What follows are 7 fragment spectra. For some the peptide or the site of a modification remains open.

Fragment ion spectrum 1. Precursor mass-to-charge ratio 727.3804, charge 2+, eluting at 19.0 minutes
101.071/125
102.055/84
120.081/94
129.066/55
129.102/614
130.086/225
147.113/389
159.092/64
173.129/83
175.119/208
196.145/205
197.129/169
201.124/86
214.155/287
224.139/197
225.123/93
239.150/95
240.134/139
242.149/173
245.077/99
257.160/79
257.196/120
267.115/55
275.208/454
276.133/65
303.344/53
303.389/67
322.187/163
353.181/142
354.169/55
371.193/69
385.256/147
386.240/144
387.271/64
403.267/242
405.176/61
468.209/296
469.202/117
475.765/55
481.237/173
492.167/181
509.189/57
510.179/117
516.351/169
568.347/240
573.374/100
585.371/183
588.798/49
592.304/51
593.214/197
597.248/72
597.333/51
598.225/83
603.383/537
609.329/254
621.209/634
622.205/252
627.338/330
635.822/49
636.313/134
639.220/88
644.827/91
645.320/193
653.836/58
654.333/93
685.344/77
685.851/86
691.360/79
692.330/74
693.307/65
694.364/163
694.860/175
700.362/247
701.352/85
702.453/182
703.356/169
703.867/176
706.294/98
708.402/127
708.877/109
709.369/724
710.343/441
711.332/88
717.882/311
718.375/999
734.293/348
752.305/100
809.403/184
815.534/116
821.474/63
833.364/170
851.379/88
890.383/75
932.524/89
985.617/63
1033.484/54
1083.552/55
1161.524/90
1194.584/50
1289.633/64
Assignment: QLEDELVSLQKK with an aluminium ion in place of three protons (+23.958 Da); the site is not settled (highly likely)
Annotation:
| m/z | ion |
|---|---|
| 101.071 | a1 |
| 102.055 | immonium E |
| 129.102 | y1-H2O |
| 130.086 | y1-NH3 |
| 147.113 | y1 |
| 173.129 | SL-CO internal |
| 201.124 | SL internal |
| 214.155 | a2 |
| 224.139 | b2-H2O |
| 225.123 | b2-NH3 |
| 242.149 | b2 |
| 257.160 | QK internal |
| 257.196 | y2-H2O |
| 275.208 | y2 |
| 353.181 | b3-H2O |
| 354.169 | b3-NH3 |
| 371.193 | b3 |
| 385.256 | y3-H2O |
| 386.240 | y3-NH3 |
| 403.267 | y3 |
| 492.167 | b4-H2O |
| 510.179 | b4 |
| 516.351 | y4 |
| 585.371 | y5-H2O |
| 603.383 | y5 |
| 621.209 | b5-H2O |
| 639.220 | b5 |
| 645.320 | b11-H2O++ |
| 702.453 | y6 |
| 718.375 | precursor-H2O++ |
| 734.293 | b6-H2O |
| 752.305 | b6 |
| 815.534 | y7 |
| 833.364 | b7-H2O |
| 851.379 | b7 |
| 1033.484 | b9-H2O |
| 1194.584 | y10-H2O |
| 1289.633 | b11-H2O |

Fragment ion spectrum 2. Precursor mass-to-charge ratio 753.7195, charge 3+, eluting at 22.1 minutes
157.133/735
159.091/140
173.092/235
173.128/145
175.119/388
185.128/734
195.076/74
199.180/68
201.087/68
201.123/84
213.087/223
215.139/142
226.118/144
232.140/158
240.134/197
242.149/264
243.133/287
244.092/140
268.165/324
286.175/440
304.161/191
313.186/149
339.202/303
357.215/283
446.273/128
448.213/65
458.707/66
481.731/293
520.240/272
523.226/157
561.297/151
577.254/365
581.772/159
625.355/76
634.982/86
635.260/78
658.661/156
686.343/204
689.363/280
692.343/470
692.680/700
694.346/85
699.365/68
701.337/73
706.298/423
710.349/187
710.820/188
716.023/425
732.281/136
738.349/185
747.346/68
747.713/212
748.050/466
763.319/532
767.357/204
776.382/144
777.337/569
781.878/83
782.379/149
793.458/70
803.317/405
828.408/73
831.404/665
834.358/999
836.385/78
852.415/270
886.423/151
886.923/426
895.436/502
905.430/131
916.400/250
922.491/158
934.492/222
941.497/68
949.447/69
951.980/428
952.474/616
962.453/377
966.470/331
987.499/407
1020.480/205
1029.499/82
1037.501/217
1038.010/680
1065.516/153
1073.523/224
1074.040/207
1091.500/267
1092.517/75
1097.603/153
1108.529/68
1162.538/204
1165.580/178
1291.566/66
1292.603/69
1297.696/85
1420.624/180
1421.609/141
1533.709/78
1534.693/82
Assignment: LATALQKLEEAEK[Carbamidomethyl]AADESER (about even); alternatively LATALQKLEEAEKAADESE[Carbamidomethyl]R (less likely)
The peaks do not settle the modification site.
Annotation, taking the likeliest candidate:
| m/z | ion |
|---|---|
| 157.133 | a2 |
| 173.092 | AT internal |
| 175.119 | y1 |
| 185.128 | b2 |
| 201.087 | EA internal |
| 215.139 | LE-CO internal |
| 242.149 | LQ internal |
| 243.133 | LE internal |
| 268.165 | b3-H2O |
| 286.175 | b3 |
| 304.161 | y2 |
| 313.186 | ALQ internal |
| 339.202 | b4-H2O |
| 357.215 | b4 |
| 481.731 | y8++ |
| 520.240 | y4 |
| 581.772 | y10++ |
| 635.260 | y5 |
| 658.661 | y17+++ |
| 692.343 | y18+++ |
| 692.680 | y18+++ isotope |
| 706.298 | y6 |
| 710.820 | y12++ |
| 716.023 | y19+++ |
| 747.713 | precursor-H2O+++ |
| 748.050 | precursor-NH3+++ |
| 767.357 | y13++ |
| 777.337 | y7 |
| 831.404 | y14++ |
| 886.423 | y15-H2O++ |
| 886.923 | y15-NH3++ |
| 895.436 | y15++ |
| 951.980 | y16++ |
| 952.474 | y16++ isotope |
| 962.453 | y8 |
| 987.499 | y17++ |
| 1029.499 | y18-NH3++ |
| 1038.010 | y18++ |
| 1073.523 | y19++ |
| 1091.500 | y9 |
| 1097.603 | b10 |
| 1162.538 | y10 |
| 1291.566 | y11 |
| 1297.696 | b12 |
| 1420.624 | y12 |
| 1533.709 | y13 |

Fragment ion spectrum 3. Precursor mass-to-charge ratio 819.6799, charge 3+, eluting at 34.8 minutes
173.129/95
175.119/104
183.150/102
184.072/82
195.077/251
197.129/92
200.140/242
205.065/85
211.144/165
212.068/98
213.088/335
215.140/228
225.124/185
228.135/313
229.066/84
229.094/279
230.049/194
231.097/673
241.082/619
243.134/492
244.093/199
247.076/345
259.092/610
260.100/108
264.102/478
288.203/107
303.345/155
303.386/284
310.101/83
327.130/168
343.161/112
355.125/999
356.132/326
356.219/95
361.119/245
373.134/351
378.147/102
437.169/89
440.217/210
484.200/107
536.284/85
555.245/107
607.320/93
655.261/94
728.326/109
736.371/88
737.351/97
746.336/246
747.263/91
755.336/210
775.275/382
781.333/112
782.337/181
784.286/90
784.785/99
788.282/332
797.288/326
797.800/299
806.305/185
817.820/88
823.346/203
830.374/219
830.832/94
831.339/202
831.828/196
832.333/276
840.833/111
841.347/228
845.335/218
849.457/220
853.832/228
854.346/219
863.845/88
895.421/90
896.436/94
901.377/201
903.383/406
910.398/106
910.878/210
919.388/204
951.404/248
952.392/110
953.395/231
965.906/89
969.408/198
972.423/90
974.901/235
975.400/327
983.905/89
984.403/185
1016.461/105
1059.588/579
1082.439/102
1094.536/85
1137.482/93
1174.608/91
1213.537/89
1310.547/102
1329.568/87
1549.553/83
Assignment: EENLSMHQM[Oxidation]LDQTLLELNNM plus a calcium ion in place of two protons (+37.947 Da), site not determined (about even)
Annotation:
| m/z | ion |
|---|---|
| 231.097 | a2 |
| 241.082 | b2-H2O |
| 247.076 | y2-NH3 |
| 259.092 | b2 |
| 264.102 | y2 |
| 355.125 | b3-H2O |
| 356.219 | LLE internal |
| 361.119 | y3-NH3 |
| 373.134 | b3 |
| 378.147 | y3 |
| 555.245 | b5-H2O |
| 747.263 | b12-NH3++ |
| 797.288 | b13-H2O++ |
| 797.800 | b13-NH3++ |
| 806.305 | b13++ |
| 823.346 | b7-H2O |
| 841.347 | b7 |
| 853.832 | b14-H2O++ |
| 854.346 | b14-NH3++ |
| 910.878 | b15-NH3++ |
| 919.388 | b15++ |
| 951.404 | b8-H2O |
| 952.392 | b8-NH3 |
| 969.408 | b8 |
| 974.901 | b16-H2O++ |
| 975.400 | b16-NH3++ |
| 983.905 | b16++ |
| 984.403 | b16++ isotope |

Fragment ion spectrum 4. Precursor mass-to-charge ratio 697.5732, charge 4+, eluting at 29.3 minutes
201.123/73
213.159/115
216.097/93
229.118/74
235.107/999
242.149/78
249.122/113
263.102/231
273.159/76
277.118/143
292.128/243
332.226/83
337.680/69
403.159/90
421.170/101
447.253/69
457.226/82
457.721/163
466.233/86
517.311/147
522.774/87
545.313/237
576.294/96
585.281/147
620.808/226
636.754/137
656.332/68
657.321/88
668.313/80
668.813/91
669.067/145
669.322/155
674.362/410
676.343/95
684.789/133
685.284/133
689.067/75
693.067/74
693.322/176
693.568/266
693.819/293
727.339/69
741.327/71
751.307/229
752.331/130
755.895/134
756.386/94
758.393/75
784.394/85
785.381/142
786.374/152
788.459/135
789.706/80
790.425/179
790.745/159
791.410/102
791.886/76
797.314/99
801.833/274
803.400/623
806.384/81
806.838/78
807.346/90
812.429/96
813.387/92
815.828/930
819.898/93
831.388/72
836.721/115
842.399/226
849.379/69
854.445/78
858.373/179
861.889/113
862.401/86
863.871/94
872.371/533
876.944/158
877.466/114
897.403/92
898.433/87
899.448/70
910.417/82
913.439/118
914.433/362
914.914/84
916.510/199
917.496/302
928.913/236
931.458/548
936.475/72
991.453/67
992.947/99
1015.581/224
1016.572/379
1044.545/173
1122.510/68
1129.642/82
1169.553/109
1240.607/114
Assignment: DFSALESQLQDTQELLQEENRQK and a calcium ion in place of two protons (+37.947 Da), position not fixed by the fragments (about even)
Annotation:
| m/z | ion |
|---|---|
| 235.107 | a2 |
| 263.102 | b2 |
| 273.159 | y4++ |
| 337.680 | y5++ |
| 403.159 | b4-H2O |
| 421.170 | b4 |
| 457.226 | y7-H2O++ |
| 457.721 | y7-NH3++ |
| 466.233 | y7++ |
| 522.774 | y8++ |
| 545.313 | y4 |
| 668.813 | y22++++ |
| 669.067 | y22++++ isotope |
| 669.322 | y22++++ 2nd isotope |
| 674.362 | y5 |
| 693.067 | precursor-H2O++++ |
| 693.322 | precursor-NH3++++ |
| 693.568 | precursor-NH3++++ isotope |
| 693.819 | precursor-NH3++++ 2nd isotope |
| 758.393 | y12++ |
| 785.381 | y6-H2O |
| 786.374 | y6-NH3 |
| 789.706 | y19+++ |
| 803.400 | y6 |
| 813.387 | y20+++ |
| 842.399 | y21+++ |
| 913.439 | y7-H2O |
| 914.433 | y7-NH3 |
| 931.458 | y7 |
| 936.475 | y15++ |
| 1044.545 | y8 |

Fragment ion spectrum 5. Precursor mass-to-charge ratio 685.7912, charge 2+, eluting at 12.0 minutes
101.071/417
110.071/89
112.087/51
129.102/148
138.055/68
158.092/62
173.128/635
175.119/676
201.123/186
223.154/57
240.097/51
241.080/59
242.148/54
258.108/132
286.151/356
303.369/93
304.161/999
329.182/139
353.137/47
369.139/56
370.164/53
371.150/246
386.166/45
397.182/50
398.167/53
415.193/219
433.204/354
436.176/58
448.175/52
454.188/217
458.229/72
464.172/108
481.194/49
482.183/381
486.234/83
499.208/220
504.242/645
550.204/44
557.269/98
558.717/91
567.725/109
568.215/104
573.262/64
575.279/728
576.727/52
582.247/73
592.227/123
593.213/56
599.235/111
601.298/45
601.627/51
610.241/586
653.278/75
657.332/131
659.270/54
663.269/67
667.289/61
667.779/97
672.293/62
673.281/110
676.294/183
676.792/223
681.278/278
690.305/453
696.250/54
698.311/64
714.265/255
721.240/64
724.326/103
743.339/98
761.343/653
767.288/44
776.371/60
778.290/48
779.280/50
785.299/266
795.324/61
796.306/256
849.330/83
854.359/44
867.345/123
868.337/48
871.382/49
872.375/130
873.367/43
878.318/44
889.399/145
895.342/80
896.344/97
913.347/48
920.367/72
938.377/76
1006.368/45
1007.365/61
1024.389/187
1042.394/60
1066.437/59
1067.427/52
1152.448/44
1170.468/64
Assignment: SLQEQADAAEER with an aluminium ion in place of three protons (+23.958 Da) (unlocalised) (highly likely)
Annotation:
| m/z | ion |
|---|---|
| 101.071 | immonium Q |
| 112.087 | immonium R-NH3 |
| 158.092 | y1-NH3 |
| 173.128 | a2 |
| 175.119 | y1 |
| 201.123 | b2 |
| 242.148 | LQ internal |
| 258.108 | ADA internal |
| 286.151 | y2-H2O |
| 304.161 | y2 |
| 329.182 | b3 |
| 386.166 | QADA internal |
| 415.193 | y3-H2O |
| 433.204 | y3 |
| 454.188 | a4 |
| 464.172 | b4-H2O |
| 482.183 | b4 |
| 486.234 | y4-H2O |
| 504.242 | y4 |
| 557.269 | y5-H2O |
| 575.279 | y5 |
| 576.727 | y10-H2O++ |
| 582.247 | a5 |
| 592.227 | b5-H2O |
| 593.213 | b5-NH3 |
| 610.241 | b5 |
| 663.269 | b6-H2O |
| 672.293 | y6-H2O |
| 673.281 | y6-NH3 |
| 676.792 | precursor-H2O++ |
| 681.278 | b6 |
| 690.305 | y6 |
| 743.339 | y7-H2O |
| 761.343 | y7 |
| 778.290 | b7-H2O |
| 779.280 | b7-NH3 |
| 796.306 | b7 |
| 849.330 | b8-H2O |
| 867.345 | b8 |
| 871.382 | y8-H2O |
| 872.375 | y8-NH3 |
| 889.399 | y8 |
| 920.367 | b9-H2O |
| 938.377 | b9 |
| 1024.389 | y9-H2O |
| 1042.394 | y9 |
| 1067.427 | b10 |
| 1152.448 | y10-H2O |
| 1170.468 | y10 |

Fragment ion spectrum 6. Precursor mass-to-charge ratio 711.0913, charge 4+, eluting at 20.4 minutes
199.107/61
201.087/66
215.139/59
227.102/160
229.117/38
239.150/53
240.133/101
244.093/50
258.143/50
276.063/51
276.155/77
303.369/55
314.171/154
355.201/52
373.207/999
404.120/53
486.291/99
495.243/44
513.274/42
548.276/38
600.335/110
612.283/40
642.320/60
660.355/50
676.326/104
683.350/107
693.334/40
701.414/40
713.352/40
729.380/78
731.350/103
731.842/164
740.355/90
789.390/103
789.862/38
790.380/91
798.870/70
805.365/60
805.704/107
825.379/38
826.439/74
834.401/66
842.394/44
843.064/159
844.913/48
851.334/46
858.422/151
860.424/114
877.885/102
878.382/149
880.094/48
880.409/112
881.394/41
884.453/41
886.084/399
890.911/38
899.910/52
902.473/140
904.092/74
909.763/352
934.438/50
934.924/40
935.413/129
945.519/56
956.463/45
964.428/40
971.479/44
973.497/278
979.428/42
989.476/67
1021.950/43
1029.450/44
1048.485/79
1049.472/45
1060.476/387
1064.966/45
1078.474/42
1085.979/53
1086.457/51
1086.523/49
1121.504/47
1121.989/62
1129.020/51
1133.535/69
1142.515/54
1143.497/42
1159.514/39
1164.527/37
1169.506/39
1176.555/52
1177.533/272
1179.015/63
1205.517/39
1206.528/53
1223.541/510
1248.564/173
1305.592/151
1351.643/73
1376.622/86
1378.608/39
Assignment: LAEINREFLC[Carbamidomethyl]DQKYSDEENLPEK as its M+1 isotope (almost certain)
Annotation:
| m/z | ion |
|---|---|
| 199.107 | PE-CO internal |
| 201.087 | AE internal |
| 227.102 | PE internal |
| 244.093 | DQ internal |
| 258.143 | y2-H2O |
| 276.063 | C[Carbamidomethyl]D internal |
| 276.155 | y2 |
| 314.171 | b3 |
| 355.201 | y3-H2O |
| 373.207 | y3 |
| 404.120 | C[Carbamidomethyl]DQ internal |
| 486.291 | y4 |
| 513.274 | EINR internal |
| 600.335 | y5 |
| 612.283 | y10++ |
| 676.326 | y11++ |
| 729.380 | y6 |
| 731.350 | y12-H2O++ |
| 731.842 | y12-NH3++ |
| 740.355 | y12++ |
| 805.365 | y19+++ |
| 805.704 | y19+++ isotope |
| 826.439 | b7 |
| 843.064 | y20+++ |
| 858.422 | y7 |
| 877.885 | y14++ |
| 878.382 | y14++ isotope |
| 886.084 | y21+++ |
| 909.763 | y22+++ |
| 934.438 | b15++ |
| 945.519 | a8 |
| 973.497 | b8 |
| 1060.476 | y9 |
| 1169.506 | b19-NH3++ |
| 1205.517 | y10-H2O |
| 1206.528 | y10-NH3 |
| 1223.541 | y10 |
| 1351.643 | y11 |

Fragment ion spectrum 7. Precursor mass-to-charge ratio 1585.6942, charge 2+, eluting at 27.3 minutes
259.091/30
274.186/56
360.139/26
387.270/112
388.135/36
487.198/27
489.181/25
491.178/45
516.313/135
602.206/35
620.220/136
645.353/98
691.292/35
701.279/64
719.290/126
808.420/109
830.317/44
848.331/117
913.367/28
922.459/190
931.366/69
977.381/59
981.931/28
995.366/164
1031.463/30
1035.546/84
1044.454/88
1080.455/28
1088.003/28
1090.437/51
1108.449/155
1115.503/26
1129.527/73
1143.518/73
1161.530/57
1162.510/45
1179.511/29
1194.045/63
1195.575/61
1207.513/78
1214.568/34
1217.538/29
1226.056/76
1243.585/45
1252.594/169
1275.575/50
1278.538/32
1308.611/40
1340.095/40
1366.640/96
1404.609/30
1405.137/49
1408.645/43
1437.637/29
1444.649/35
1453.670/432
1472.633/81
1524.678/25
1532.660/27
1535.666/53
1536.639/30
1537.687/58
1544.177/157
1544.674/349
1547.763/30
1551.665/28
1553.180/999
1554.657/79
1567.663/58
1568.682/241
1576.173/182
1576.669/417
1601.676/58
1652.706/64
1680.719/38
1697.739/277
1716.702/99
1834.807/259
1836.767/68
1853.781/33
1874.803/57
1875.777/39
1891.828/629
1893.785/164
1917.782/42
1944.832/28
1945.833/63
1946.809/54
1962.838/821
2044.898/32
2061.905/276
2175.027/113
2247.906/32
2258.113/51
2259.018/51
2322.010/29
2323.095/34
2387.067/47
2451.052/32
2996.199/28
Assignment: MTEEEVEM[Oxidation]LVAGHEDSNGC[Carbamidomethyl]INYEELVR as its M+1 isotope (almost certain)
Annotation:
| m/z | ion |
|---|---|
| 259.091 | EE internal |
| 274.186 | y2 |
| 360.139 | TEE internal |
| 387.270 | y3 |
| 388.135 | EEE internal |
| 487.198 | EEEV internal |
| 489.181 | TEEE internal |
| 491.178 | b4 |
| 516.313 | y4 |
| 602.206 | b5-H2O |
| 620.220 | b5 |
| 645.353 | y5 |
| 691.292 | a6 |
| 701.279 | b6-H2O |
| 719.290 | b6 |
| 808.420 | y6 |
| 830.317 | b7-H2O |
| 848.331 | b7 |
| 922.459 | y7 |
| 931.366 | b8-CH4SO |
| 981.931 | y17++ |
| 995.366 | b8 |
| 1031.463 | y18++ |
| 1035.546 | y8 |
| 1044.454 | b9-CH4SO |
| 1080.455 | a9 |
| 1088.003 | y19++ |
| 1090.437 | b9-H2O |
| 1108.449 | b9 |
| 1129.527 | y20-CH4SO++ |
| 1143.518 | b10-CH4SO |
| 1161.530 | y20++ |
| 1194.045 | y21-CH4SO++ |
| 1195.575 | y9 |
| 1207.513 | b10 |
| 1217.538 | y21-NH3++ |
| 1226.056 | y21++ |
| 1243.585 | y22-CH4SO++ |
| 1252.594 | y10 |
| 1275.575 | y22++ |
| 1278.538 | b11 |
| 1340.095 | y23++ |
| 1366.640 | y11 |
| 1404.609 | y24++ |
| 1408.645 | b13-CH4SO |
| 1453.670 | y12 |
| 1472.633 | b13 |
| 1537.687 | b14-CH4SO |
| 1551.665 | y13-NH3 |
| 1553.180 | precursor-CH4SO++ |
| 1568.682 | y13 |
| 1576.173 | precursor-H2O++ |
| 1576.669 | precursor-NH3++ |
| 1601.676 | b14 |
| 1652.706 | b15-CH4SO |
| 1680.719 | y14-NH3 |
| 1697.739 | y14 |
| 1716.702 | b15 |
| 1834.807 | y15 |
| 1853.781 | b17-CH4SO |
| 1874.803 | y16-NH3 |
| 1891.828 | y16 |
| 1917.782 | b17 |
| 1944.832 | y17-H2O |
| 1945.833 | y17-NH3 |
| 1962.838 | y17 |
| 2044.898 | y18-NH3 |
| 2061.905 | y18 |
| 2175.027 | y19 |
| 2247.906 | b20 |
| 2322.010 | y20 |
| 2451.052 | y21 |

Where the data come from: The sample material stems from Homo sapiens. The study tests whether BBOX1, a carnitine-synthesis hydroxylase that is underexpressed in clear cell renal cell carcinoma, acts as a tumor suppressor. HA-tag immunoprecipitation followed by mass spectrometry was run on xenograft tumors grown from ccRCC cells with or without BBOX1 expression, to find BBOX1 binding partners. Sample conditions: material: cell-derived xenograft tumor; extract: HA-agarose immunoprecipitate, tryptic digest. Digestion: trypsin. Spectra were acquired by HCD fragmentation; the instrument was Q Exactive HF.